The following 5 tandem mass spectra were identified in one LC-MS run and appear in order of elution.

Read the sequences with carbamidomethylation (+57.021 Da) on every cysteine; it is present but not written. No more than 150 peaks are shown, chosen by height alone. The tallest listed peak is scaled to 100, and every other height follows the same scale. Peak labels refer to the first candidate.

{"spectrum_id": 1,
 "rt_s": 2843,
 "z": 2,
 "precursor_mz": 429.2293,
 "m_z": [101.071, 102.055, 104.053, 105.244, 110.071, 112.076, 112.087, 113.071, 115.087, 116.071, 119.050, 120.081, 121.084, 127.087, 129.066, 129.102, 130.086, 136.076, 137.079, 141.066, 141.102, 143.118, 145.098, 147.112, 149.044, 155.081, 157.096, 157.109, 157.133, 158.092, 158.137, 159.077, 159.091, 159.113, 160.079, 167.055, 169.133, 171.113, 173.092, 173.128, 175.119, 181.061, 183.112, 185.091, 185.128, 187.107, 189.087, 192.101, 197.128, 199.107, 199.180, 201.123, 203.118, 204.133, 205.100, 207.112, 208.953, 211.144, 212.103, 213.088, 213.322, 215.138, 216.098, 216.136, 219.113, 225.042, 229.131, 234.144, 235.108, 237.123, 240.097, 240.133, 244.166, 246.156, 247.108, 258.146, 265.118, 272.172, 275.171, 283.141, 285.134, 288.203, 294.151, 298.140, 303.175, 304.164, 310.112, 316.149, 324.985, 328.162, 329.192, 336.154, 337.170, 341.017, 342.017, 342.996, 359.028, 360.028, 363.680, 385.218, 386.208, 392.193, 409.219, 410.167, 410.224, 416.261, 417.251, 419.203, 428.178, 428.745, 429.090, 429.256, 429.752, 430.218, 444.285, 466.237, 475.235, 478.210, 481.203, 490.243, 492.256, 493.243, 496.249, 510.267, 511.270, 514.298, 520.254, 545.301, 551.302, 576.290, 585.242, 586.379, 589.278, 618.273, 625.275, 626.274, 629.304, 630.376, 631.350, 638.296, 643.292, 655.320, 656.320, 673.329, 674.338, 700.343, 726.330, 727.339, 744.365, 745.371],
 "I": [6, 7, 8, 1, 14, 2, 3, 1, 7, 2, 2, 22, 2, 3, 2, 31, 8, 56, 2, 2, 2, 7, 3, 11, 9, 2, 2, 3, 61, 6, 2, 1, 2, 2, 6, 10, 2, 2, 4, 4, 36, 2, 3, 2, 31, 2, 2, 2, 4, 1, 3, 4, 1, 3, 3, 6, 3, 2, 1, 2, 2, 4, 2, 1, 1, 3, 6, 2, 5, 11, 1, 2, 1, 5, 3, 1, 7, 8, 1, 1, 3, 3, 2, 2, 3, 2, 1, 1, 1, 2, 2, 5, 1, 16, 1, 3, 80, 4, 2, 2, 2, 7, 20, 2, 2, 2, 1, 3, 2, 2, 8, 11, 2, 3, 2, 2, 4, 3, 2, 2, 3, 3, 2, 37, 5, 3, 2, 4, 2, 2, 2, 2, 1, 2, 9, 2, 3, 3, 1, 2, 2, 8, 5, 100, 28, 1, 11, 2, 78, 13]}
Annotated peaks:
- imm(R-NH3), 112.09
- imm(Y), 136.08
- imm(Y) isotope, 137.08
- y1-H2O, 157.11
- a2, 157.13
- y1-NH3, 158.09
- a2 isotope, 158.14
- y1, 175.12
- b2, 185.13
- int(AY-CO), 207.11
- y2-NH3, 229.13
- int(AY), 235.11
- int(YT-CO), 237.12
- y2, 246.16
- int(YT-H2O), 247.11
- int(YT), 265.12
- y5-H2O++, 328.16
- int(AYT), 336.15
- y5++, 337.17
- y6-H2O++, 363.68
- y3-NH3, 392.19
- y3, 409.22
- int(YTY-H2O), 410.17
- y3 isotope, 410.22
- int(YTY), 428.18
- y4-H2O, 492.26
- y4-NH3, 493.24
- y4, 510.27
- y4 isotope, 511.27
- y5-H2O, 655.32
- y5-H2O isotope, 656.32
- y5, 673.33
- y5 isotope, 674.34
- y6, 744.37
- y6 isotope, 745.37
Matches:
  IAYTYAR - very strong
Modified residues: none | Molecular formula: C40H60N10O11 | Calculated mass: 856.4443 Da | Backbone bonds with an ion: 6 of 6

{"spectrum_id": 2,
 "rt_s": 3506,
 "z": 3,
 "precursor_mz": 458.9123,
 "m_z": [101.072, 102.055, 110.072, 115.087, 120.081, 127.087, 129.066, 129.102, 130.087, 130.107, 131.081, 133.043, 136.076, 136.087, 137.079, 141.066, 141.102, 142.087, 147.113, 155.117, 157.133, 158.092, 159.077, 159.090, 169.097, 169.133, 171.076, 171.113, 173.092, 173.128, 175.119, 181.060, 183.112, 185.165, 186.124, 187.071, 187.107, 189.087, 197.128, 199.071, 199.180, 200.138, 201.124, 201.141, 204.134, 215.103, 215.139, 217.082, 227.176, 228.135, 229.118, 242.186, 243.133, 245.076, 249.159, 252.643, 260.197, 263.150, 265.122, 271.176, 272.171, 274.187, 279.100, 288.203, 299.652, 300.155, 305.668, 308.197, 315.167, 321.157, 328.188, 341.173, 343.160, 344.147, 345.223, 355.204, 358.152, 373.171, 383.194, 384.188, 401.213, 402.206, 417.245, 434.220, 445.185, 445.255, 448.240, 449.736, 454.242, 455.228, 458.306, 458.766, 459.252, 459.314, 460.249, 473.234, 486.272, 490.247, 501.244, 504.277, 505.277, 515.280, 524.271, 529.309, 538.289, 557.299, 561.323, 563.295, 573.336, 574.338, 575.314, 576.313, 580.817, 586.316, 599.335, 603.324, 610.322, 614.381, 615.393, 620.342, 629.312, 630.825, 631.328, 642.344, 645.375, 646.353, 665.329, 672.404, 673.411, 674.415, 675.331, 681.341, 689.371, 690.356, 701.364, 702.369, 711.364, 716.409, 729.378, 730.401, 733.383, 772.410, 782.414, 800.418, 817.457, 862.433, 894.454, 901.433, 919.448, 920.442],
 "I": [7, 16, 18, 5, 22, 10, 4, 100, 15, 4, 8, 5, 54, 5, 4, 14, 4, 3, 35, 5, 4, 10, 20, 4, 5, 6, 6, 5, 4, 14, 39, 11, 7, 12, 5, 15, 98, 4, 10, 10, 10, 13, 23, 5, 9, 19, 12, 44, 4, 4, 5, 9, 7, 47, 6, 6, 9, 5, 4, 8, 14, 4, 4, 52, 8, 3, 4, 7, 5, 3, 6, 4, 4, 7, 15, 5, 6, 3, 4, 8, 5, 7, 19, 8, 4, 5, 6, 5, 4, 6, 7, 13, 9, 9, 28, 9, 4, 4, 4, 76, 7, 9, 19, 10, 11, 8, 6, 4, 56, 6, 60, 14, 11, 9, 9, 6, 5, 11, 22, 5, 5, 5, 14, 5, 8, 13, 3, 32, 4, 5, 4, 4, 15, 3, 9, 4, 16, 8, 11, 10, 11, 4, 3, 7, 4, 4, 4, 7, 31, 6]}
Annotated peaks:
- imm(E), 102.06
- y1-NH3, 158.09
- y1, 175.12
- a2, 187.11
- b2, 215.10
- y4++, 252.64
- y2-NH3, 271.18
- y2, 288.20
- y6-NH3++, 315.17
- b3, 328.19
- y3, 417.25
- y4-H2O, 486.27
- y4, 504.28
- y4 isotope, 505.28
- y10++, 524.27
- y5-H2O, 557.30
- y5, 575.31
- y5 isotope, 576.31
- y11++, 580.82
- b6, 642.34
- y6, 646.35
- b7-H2O, 711.36
- b7, 729.38
- y7, 733.38
- b8, 800.42
- y8, 862.43
- y9-H2O, 901.43
- y9, 919.45
Matches:
  DVLKGESAASEIR - very strong
Modified residues: none | Molecular formula: C57H99N17O22 | Calculated mass: 1373.7151 Da | Backbone bonds with an ion: 11 of 12

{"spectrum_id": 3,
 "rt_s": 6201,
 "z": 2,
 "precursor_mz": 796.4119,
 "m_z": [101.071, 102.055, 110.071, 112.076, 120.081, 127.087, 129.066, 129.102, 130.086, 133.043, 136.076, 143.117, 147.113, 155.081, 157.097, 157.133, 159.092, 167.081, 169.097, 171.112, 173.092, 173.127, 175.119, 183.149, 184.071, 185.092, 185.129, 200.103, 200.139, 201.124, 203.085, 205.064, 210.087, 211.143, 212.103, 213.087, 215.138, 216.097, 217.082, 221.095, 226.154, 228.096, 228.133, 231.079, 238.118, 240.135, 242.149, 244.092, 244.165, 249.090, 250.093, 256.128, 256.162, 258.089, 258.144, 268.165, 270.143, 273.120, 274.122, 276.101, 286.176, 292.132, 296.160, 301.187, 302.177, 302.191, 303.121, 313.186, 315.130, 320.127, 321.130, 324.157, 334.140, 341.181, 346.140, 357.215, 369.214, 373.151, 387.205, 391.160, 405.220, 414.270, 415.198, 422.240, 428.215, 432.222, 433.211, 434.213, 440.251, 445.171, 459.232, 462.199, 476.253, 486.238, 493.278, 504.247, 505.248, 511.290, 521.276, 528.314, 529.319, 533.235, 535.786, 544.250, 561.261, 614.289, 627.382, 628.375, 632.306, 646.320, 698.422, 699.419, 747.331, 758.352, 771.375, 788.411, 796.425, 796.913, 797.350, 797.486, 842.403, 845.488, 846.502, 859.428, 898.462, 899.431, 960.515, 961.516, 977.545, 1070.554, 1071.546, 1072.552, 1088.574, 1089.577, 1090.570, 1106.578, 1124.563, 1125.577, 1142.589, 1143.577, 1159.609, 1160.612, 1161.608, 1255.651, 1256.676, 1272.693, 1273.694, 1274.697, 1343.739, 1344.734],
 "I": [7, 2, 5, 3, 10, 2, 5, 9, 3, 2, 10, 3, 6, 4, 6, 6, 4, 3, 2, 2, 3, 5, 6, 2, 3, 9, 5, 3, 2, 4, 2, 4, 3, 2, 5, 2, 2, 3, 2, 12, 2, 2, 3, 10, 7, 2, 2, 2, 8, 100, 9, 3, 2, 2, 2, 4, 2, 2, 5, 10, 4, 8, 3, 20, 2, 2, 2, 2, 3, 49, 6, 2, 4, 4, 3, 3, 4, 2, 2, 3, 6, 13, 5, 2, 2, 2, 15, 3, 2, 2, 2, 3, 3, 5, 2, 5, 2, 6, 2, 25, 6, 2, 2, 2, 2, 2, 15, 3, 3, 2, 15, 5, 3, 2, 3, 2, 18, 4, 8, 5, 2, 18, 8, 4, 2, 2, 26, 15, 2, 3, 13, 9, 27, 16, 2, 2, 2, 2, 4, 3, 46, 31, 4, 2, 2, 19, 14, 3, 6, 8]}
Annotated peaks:
- imm(Q), 101.07
- imm(F), 120.08
- int(GP-CO), 127.09
- y1-H2O, 129.10
- y1-NH3, 130.09
- int(AV-CO), 143.12
- y1, 147.11
- int(GP), 155.08
- int(AL-CO), 157.13
- int(AV), 171.11
- int(TA), 173.09
- b2-CH4SO, 185.09
- int(AL), 185.13
- int(AQ), 200.10
- int(NL-CO), 200.14
- int(QD-CO), 216.10
- a2, 221.10
- y2-H2O, 226.15
- int(NL), 228.13
- b2-H2O, 231.08
- int(QD), 244.09
- y2, 244.17
- b2, 249.09
- b2 isotope, 250.09
- b3-CH4SO, 256.13
- int(LGP), 268.17
- int(TAL), 286.18
- a3, 292.13
- y3, 301.19
- y3 isotope, 302.19
- int(LAQ), 313.19
- int(AQD), 315.13
- b3, 320.13
- b3 isotope, 321.13
- int(DFA), 334.14
- int(TALA), 357.22
- b4-CH4SO, 369.21
- int(QDF), 391.16
- y4, 414.27
- b4-H2O, 415.20
- int(LAQD), 428.22
- int(FAVN), 432.22
- b4, 433.21
- b4 isotope, 434.21
- b5-CH4SO, 440.25
- int(AQDF), 462.20
- a5, 476.25
- b5-H2O, 486.24
- b5, 504.25
- b5 isotope, 505.25
- y5-NH3, 511.29
- y5, 528.31
- y5 isotope, 529.32
- y10-H2O++, 535.79
- y6, 627.38
- b6, 632.31
- y7, 698.42
- y7 isotope, 699.42
- b7, 747.33
- y8, 845.49
- y9, 960.52
- y9 isotope, 961.52
- y10-H2O, 1070.55
- y10-NH3, 1071.55
- y10-NH3 isotope, 1072.55
- y10, 1088.57
- y10 isotope, 1089.58
- y11-NH3, 1142.59
- y11, 1159.61
- y11 isotope, 1160.61
- y11 2nd isotope, 1161.61
- y12, 1272.69
- y12 isotope, 1273.69
- y12 2nd isotope, 1274.70
- y13, 1343.74
- y13 isotope, 1344.73
Matches:
  M(ox)TALAQDFAVNLGPK - very strong
Modified residues: oxidation on M1 | Molecular formula: C70H114N18O22S | Calculated mass: 1590.8076 Da | Backbone bonds with an ion: 13 of 14

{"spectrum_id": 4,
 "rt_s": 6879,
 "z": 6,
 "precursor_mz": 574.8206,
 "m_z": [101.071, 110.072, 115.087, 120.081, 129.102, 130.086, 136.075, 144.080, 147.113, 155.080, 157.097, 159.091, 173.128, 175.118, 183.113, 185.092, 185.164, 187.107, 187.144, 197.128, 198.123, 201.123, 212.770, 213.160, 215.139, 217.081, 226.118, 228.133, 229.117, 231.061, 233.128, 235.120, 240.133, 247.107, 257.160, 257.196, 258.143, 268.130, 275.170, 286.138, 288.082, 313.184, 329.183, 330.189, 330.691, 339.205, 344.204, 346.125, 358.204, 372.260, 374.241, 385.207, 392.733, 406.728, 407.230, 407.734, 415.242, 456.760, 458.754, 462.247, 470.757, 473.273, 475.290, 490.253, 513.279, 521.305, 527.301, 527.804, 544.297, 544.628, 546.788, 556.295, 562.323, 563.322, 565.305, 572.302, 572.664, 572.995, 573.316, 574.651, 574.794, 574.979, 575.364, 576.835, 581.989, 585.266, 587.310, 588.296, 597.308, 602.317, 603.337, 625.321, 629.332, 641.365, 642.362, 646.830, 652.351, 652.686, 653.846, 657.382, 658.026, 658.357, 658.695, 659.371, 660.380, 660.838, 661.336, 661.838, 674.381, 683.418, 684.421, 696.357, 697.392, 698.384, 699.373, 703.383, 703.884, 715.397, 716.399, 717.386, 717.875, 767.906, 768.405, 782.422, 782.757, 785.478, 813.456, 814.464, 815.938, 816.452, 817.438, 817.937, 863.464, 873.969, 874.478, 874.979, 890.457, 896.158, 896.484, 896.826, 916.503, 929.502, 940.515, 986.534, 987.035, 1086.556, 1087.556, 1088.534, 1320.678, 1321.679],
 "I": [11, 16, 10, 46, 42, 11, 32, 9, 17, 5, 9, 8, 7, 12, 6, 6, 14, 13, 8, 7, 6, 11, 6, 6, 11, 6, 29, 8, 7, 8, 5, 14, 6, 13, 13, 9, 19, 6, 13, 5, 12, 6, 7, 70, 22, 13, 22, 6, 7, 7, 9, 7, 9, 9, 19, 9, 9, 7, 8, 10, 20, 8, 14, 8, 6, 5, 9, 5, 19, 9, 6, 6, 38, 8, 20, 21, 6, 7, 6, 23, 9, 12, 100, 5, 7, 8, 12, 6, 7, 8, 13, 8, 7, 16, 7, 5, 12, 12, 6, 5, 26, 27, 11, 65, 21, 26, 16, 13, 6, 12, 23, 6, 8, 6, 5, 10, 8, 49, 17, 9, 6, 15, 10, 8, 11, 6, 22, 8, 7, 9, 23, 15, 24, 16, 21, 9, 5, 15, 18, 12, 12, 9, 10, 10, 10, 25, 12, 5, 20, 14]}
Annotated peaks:
- imm(Q), 101.07
- imm(H), 110.07
- b2++, 129.10
- y1-NH3, 130.09
- y1, 147.11
- b4-H2O++, 228.13
- y2-H2O, 257.16
- b2, 257.20
- y2-NH3, 258.14
- int(PST-H2O), 268.13
- y2, 275.17
- int(PST), 286.14
- int(TVQ), 329.18
- y6++, 330.19
- y6++ isotope, 330.69
- int(LPQ), 339.21
- int(TDE), 346.13
- b6++, 358.20
- y3, 374.24
- int(VPST), 385.21
- b7++, 406.73
- b8-NH3++, 462.25
- b8++, 470.76
- b4, 473.27
- y4, 475.29
- b9++, 527.30
- b9++ isotope, 527.80
- y5, 562.32
- y5 isotope, 563.32
- b10++, 576.84
- b5, 602.32
- y6-H2O, 641.37
- y6, 659.37
- y6 isotope, 660.38
- int(PHPNLH), 696.36
- b6-H2O, 697.39
- b6-NH3, 698.38
- b6, 715.40
- b6 isotope, 716.40
- b21+++, 782.42
- b21+++ isotope, 782.76
- y16++, 873.97
- b24+++, 896.16
- b24+++ isotope, 896.48
- b24+++ 2nd isotope, 896.83
- b8, 940.52
- y9, 986.53
Matches:
  KKTDELPQLVTLPHPNLHGPEILDVPSTVQK - very strong
Modified residues: none | Molecular formula: C155H255N41O47 | Calculated mass: 3442.8824 Da | Backbone bonds with an ion: 18 of 30

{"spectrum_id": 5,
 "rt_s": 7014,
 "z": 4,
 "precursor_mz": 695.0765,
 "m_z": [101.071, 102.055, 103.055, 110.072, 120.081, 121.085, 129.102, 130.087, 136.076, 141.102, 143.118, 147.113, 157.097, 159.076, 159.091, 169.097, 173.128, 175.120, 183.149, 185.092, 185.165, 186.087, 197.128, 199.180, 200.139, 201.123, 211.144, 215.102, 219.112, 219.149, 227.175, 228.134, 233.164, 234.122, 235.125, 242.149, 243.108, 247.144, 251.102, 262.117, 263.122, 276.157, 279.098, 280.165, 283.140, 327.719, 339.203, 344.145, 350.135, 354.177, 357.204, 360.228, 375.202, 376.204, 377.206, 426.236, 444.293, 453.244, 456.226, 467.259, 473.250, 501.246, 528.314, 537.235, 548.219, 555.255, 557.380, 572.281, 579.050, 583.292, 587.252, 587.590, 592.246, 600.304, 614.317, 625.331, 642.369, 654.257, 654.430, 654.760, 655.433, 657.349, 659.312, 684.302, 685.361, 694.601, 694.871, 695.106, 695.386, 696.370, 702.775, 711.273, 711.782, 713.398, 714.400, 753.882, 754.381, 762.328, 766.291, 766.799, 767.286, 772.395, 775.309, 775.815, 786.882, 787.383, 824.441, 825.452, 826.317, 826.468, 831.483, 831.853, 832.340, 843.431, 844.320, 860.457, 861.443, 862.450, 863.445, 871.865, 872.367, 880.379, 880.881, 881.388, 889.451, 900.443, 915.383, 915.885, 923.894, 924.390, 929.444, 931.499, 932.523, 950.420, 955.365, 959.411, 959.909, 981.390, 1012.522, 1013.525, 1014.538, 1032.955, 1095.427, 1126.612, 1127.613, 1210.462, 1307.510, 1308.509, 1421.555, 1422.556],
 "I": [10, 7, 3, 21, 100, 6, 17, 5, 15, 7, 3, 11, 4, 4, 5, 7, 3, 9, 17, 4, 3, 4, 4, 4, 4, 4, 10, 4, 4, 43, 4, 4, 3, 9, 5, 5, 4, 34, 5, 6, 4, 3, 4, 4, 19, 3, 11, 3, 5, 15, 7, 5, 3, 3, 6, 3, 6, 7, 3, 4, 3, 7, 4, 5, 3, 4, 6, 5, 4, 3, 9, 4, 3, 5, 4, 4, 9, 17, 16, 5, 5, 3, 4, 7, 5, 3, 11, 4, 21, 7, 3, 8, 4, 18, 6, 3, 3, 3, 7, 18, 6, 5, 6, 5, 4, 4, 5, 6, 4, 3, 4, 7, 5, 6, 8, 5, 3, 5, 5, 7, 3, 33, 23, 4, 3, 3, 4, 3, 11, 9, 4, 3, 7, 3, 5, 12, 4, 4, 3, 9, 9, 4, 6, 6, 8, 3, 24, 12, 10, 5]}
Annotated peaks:
- imm(Q), 101.07
- imm(E), 102.06
- imm(H), 110.07
- imm(F), 120.08
- imm(F) isotope, 121.09
- y1-H2O, 129.10
- y1-NH3, 130.09
- int(PA-CO), 141.10
- y1, 147.11
- int(SP-CO), 157.10
- int(AS), 159.08
- int(PA), 169.10
- int(LP-CO), 183.15
- int(SP), 185.09
- int(AN), 186.09
- int(LP), 211.14
- int(AF), 219.11
- a2, 219.15
- int(LQ), 242.15
- int(QN), 243.11
- b2, 247.14
- y2, 276.16
- int(PAN), 283.14
- int(PLQ), 339.20
- int(PANA), 354.18
- b3, 360.23
- y3, 377.21
- int(SPLQ), 426.24
- int(PLQN), 453.24
- int(PANAF), 501.25
- b5, 528.31
- y4, 537.24
- y8++, 548.22
- int(PANAFA), 572.28
- y14+++, 587.25
- y14+++ isotope, 587.59
- b6-NH3, 625.33
- b6, 642.37
- y10++, 654.26
- y10++ isotope, 654.76
- y5, 684.30
- y11-NH3++, 702.78
- y11++, 711.27
- b7, 713.40
- b7 isotope, 714.40
- y12-NH3++, 766.80
- y12++, 775.31
- y12++ isotope, 775.82
- y6-H2O, 826.32
- y13++, 831.85
- b8-NH3, 843.43
- y6, 844.32
- b8, 860.46
- y14-NH3++, 871.87
- y14-NH3++ isotope, 872.37
- y14++, 880.38
- y14++ isotope, 880.88
- y14++ 2nd isotope, 881.39
- y15-NH3++, 915.38
- y15-NH3++ isotope, 915.89
- y15++, 923.89
- y15++ isotope, 924.39
- b9, 931.50
- y16-H2O++, 950.42
- y16++, 959.41
- y16++ isotope, 959.91
- y7, 981.39
- y17++, 1032.96
- y8, 1095.43
- y9, 1210.46
- y10, 1307.51
- y10 isotope, 1308.51
- y11, 1421.56
- y11 isotope, 1422.56
Matches:
  FVLPANAFASPLQNPDNHCFCTEK - very strong
Modified residues: only the fixed ones | Molecular formula: C123H181N33O37S2 | Calculated mass: 2776.2738 Da | Backbone bonds with an ion: 21 of 23

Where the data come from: Material from Mus musculus was analysed. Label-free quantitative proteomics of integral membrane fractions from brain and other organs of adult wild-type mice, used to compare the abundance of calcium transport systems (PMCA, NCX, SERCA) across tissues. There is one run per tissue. Sample conditions: genotype: wild type; material: bladder; extract: integral membrane fraction (carbonate-extracted); time: adult. The protein sample was treated with trypsin for digestion.